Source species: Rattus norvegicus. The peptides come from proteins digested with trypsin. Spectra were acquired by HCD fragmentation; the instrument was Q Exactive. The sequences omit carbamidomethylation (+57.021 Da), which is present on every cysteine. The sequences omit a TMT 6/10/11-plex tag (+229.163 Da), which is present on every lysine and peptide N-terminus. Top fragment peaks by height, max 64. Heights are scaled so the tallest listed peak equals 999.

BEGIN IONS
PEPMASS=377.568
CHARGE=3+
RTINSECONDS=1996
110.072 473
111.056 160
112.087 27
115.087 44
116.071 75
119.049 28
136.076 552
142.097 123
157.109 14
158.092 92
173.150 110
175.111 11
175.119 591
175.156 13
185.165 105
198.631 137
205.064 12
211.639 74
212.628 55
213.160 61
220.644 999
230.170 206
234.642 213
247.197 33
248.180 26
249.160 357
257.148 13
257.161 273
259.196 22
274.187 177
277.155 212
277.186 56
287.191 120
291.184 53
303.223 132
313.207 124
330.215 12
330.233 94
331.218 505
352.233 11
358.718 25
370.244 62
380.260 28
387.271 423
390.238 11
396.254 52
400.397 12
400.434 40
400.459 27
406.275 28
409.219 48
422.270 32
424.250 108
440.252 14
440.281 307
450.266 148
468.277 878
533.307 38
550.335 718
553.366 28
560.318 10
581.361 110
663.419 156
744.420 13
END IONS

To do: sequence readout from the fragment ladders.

The precursor ion at m/z 377.568 carries charge 3+, so its neutral mass is 1129.682 Da.

y series (read from the C-terminus; start 19.018, water plus a proton):
y1 175.119: +156.101 = R
y2 274.187: +99.068 = V
y3 387.271: +113.084 = L/I
y4 550.335: +163.064 = Y
y5 663.419: +113.084 = L/I
From the last y ion to the intact peptide (MH+): 467.27 = possibly H + T, after taking off the terminal +229.16 (order not shown)

For the b series, read from the N-terminus and start from a proton (1.007):
b1 331.218: +330.211 = T with the terminal +229.16
b2 468.277: +137.059 = H
b3 581.361: +113.084 = L/I
b4 744.420: +163.059 = Y
Going from the last b ion to the whole peptide (MH+ minus water): 368.26 = an unread stretch

The matched peptide is THLYIVR, calculated mass 1129.681 Da. Telling L from I takes more than these masses.

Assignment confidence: almost certain
Annotation:
175.119: y1
274.187: y2
387.271: y3
550.335: y4
663.419: y5
331.218: b1
468.277: b2
234.642: b2 2+
581.361: b3
291.184: b3 2+
744.420: b4
157.109: y1-H2O
158.092: y1-NH3
257.161: y2-NH3
370.244: y3-NH3
533.307: y4-NH3
450.266: b2-H2O
303.223: a1
440.281: a2
553.366: a3
185.165: IV-CO internal
213.160: IV internal
249.160: LY-CO internal
277.155: LY internal
390.238: LYI internal
110.072: imm. H
112.087: imm. R-NH3
136.076: imm. Y
230.170: cleaved tag